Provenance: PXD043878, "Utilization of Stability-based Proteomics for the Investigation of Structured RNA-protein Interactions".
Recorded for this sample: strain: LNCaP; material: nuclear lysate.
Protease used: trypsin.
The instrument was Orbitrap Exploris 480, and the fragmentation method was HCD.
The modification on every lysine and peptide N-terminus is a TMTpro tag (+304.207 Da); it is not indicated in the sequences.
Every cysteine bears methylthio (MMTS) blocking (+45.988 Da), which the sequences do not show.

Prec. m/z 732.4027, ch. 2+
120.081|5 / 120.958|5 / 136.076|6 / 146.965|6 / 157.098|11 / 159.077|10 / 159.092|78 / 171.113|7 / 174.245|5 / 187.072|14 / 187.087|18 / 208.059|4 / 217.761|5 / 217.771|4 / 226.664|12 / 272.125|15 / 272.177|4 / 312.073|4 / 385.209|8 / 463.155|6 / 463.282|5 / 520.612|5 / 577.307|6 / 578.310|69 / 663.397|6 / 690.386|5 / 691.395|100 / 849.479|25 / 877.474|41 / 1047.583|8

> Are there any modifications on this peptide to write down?
No modifications to list.

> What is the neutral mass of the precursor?
By the relation M = (m/z − 1.00728) × 2, M is 1462.791 Da.

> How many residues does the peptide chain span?
11 residues long.

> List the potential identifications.
GTDLWLGVDAL
Match confidence: 98%

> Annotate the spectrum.
463.28  b2
578.31  b3
691.40  b4
877.47  b5
1047.58  b7
663.40  a4
849.48  a5
157.10  int. GV
159.08  int. DA-CO
171.11  int. LG
187.07  int. DA
272.13  int. GVD
385.21  int. LGVD
159.09  immonium W